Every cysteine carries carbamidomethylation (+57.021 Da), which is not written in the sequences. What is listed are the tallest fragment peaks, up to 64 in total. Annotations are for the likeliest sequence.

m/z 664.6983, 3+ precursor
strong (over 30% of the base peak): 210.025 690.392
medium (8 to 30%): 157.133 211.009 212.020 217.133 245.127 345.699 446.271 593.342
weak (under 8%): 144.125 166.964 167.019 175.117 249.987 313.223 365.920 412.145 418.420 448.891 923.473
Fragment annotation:
ion	m/z
y1	175.117
y4	446.271
y5	593.342
y6	690.392
y6^2	345.699
b10-H2O	923.473
a2	157.133
internal-PF-CO	217.133
internal-PF	245.127
Peptide matches:
#1 LAGVEAVAETFTIPFVATR (prob. 60%)
Observed mass: 1991.073 Da

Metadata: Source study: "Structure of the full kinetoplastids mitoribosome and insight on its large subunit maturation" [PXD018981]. The study covers Leishmania tarentolae and Trypanosoma cruzi cruzi. Proteins were cut into peptides with trypsin. The instrument in this experiment was Q Exactive.